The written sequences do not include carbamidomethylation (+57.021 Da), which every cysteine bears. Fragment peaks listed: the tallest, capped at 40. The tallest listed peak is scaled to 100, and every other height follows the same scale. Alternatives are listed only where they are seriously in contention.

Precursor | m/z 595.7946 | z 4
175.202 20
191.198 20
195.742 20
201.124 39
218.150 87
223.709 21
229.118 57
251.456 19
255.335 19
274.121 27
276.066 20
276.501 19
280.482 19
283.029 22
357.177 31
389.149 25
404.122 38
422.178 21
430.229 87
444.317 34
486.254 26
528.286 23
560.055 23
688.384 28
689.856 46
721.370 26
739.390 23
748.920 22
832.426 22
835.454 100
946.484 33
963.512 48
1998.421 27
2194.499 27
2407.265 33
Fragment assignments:
218.150	y2
430.229	y4
689.856	y12^2
739.390	y13^2
832.426	y15^2
274.121	b2
389.149	b3
201.124	y2-NH3
357.177	int(DQI)
404.122	int(CDQ)
Best hit: ICDQISDAVLDAHLRQDPDAK (confidence 0.90)
Modifications: only the fixed ones
Formula: C99H162N30O36S
Calculated monoisotopic mass: 2379.1489 Da
Precursor error: +0.2 ppm
Share of listed intensity explained: 37%
Bonds covered: 7 of 20
Neutral mass: 2379.149 Da
Order not shown by the fragments: I1-C2, Q4-S6, D7-A8, L10-D17, P18-D19, A20-K21

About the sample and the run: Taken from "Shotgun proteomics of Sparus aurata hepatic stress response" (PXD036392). The sample material stems from Sparus aurata. Sample conditions: material: liver; trial: overcrowding; time: 54 days. Cleavage enzyme: trypsin. MS/MS acquired on Q Exactive.